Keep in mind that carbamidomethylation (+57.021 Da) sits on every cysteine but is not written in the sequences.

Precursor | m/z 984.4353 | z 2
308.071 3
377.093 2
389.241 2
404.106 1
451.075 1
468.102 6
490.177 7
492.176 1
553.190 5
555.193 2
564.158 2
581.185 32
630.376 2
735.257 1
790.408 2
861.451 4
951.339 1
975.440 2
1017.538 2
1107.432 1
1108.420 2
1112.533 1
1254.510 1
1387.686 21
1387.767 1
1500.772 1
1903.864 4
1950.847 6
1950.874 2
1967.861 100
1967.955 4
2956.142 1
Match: CM(+15.99)CLPGSEGVACQIIEK (confidence 0.99)
Monoisotopic mass: 1966.8621 Da; Precursor mass error: -3.1 ppm; Cleavages seen: 9 of 16; Measured neutral mass: 1966.856 Da
Fragment matches:
mz,ion
308.071,b2
389.241,y3
404.106,b3-64
468.102,b3
553.190,a4
581.185,b4
630.376,y5
735.257,b6
790.408,y6
861.451,y7
951.339,b8
975.440,parent-18^2
1017.538,y9
1107.432,b10
1387.686,y13
1500.772,y14
1967.861,parent

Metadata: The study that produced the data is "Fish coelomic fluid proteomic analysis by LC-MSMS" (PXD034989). Protein digestion was performed with trypsin. What were the spectra measured on? timsTOF Pro.